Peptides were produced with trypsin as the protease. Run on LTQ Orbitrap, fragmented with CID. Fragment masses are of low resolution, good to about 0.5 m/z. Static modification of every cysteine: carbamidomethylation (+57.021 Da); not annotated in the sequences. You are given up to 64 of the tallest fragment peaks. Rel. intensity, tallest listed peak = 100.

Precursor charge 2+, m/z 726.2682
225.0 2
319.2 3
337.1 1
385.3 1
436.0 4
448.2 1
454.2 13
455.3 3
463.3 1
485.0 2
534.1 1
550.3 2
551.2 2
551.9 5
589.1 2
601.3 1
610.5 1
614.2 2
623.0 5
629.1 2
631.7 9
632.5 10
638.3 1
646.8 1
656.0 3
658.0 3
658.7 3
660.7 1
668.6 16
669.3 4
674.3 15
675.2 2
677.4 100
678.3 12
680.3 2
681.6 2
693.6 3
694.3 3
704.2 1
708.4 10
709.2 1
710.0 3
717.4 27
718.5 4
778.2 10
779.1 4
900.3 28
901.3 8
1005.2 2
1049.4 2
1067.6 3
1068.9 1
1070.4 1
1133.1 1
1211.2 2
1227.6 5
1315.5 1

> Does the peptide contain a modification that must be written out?
Modified: yes (phosphorylation on S4).

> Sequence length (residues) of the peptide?
12 residues long.

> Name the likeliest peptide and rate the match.
HSCS(ph)PEPEEGSR
How sure: 0.99

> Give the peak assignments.
319.2: y3
454.2: b4-H3PO4
455.3: b4-H3PO4 13C
551.2: b5-H3PO4
551.9: b4
658.0: y11++
674.3: y6
675.2: y6 13C
677.4: prec-H3PO4++
680.3: b6-H3PO4
717.4: prec-H2O++
778.2: b6
779.1: b6 13C
900.3: y8
901.3: y8 13C
1067.6: y9
1227.6: y10

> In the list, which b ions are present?
b4 and b6.